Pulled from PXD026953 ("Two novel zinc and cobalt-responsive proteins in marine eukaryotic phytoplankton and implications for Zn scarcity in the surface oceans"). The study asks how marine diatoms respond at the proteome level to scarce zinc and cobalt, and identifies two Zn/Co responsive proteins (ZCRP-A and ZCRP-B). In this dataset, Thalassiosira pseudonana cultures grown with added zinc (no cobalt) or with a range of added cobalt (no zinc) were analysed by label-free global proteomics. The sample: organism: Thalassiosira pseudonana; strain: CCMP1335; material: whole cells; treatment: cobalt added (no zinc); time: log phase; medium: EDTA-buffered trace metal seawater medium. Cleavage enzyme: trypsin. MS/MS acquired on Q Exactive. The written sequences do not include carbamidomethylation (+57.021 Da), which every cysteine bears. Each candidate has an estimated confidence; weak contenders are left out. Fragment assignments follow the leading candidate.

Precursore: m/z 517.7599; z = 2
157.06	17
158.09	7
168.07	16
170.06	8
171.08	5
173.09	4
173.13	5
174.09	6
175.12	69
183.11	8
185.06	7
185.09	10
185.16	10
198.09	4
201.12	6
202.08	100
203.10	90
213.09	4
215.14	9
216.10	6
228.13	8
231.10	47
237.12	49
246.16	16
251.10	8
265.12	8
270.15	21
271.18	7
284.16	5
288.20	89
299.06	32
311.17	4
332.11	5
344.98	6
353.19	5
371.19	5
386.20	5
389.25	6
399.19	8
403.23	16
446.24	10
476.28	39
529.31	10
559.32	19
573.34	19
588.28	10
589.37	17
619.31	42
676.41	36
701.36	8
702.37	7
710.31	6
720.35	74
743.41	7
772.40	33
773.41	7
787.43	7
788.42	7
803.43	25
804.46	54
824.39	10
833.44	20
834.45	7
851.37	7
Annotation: y1 at 175.12; y2 at 288.20; y3 at 403.23; y5 at 619.31; y6 at 720.35; y7 at 833.44; b2 at 202.08; y1-NH3 at 158.09; y2-NH3 at 271.18; y3-NH3 at 386.20; b2-NH3 at 185.06; b4-NH3 at 399.19; a2 at 174.09; internal-SED at 332.11
Top candidate: SNITSEDLR
Chance of being right: 0.99
Mods: none
Monoisotopic mass: 1033.5040 Da
Bond coverage: 6 of 8
Protein match: Glucose-6-phosphate 1-dehydrogenase (THAPSDRAFT_34514, B8C3E7)
Protein positions: 42-50
Measured neutral mass: 1033.505 Da